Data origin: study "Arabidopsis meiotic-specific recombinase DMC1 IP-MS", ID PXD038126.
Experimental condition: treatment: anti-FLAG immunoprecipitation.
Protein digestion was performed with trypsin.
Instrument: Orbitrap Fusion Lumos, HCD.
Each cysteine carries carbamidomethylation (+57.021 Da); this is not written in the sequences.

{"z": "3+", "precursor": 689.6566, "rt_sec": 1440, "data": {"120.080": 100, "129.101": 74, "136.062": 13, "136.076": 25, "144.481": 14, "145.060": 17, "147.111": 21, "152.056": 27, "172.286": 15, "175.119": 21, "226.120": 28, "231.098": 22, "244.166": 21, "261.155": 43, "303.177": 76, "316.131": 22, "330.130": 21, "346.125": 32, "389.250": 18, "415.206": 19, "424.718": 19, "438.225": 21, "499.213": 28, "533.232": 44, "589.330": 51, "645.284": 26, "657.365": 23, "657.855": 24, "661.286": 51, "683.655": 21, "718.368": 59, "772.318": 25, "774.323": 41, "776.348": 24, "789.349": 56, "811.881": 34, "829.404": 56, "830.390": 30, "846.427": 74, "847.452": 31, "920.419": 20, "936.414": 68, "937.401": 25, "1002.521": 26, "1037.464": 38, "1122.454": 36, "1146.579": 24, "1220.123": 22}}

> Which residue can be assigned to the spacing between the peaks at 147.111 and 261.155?
Spacing 114.044 -> asparagine (N), residue mass 114.043.

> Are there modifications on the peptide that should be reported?
None.

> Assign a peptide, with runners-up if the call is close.
  SDNKAEEFGSGVQEAEKNK - confident

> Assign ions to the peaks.
120.08	immonium F
129.10	y1-H2O+
145.06	int(GS)
147.11	y1+
261.16	y2+
330.13	int(AEE)
389.25	y3+
415.21	y7-NH3++
499.21	b5-NH3+
533.23	b10++
589.33	y5+
645.28	b6+
683.66	prec-H2O+++
718.37	y6+
774.32	b7+
811.88	y15++
829.40	y7-NH3+
846.43	y7+
1002.52	y9+
1122.45	b11+
1146.58	y11+